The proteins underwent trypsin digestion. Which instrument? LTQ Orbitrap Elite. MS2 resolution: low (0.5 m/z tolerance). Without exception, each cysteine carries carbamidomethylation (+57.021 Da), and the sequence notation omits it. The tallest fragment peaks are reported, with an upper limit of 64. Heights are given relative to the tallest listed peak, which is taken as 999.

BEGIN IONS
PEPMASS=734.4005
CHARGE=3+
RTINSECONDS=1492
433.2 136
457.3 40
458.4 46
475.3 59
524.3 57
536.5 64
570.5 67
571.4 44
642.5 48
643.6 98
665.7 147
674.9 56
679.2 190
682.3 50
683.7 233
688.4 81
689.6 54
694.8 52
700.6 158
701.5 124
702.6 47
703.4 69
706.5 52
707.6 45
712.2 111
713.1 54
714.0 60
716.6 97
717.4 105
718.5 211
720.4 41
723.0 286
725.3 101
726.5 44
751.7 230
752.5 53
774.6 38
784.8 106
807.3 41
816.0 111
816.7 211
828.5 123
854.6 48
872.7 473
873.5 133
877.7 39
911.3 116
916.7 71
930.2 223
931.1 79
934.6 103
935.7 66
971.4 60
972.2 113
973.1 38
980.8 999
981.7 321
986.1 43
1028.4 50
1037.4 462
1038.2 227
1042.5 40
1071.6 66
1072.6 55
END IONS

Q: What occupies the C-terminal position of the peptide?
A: Arginine, i.e. R.

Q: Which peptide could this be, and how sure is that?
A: KLTDLETAGLSRPSATSQVAR (0.99)

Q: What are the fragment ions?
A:
b4 458.4
b12++ 643.6
y13++ 665.7
y15++ 751.7
y16++ 816.0
y17++ 872.7
y18++ 930.2
y19++ 980.8
y20++ 1037.4
b10 1042.5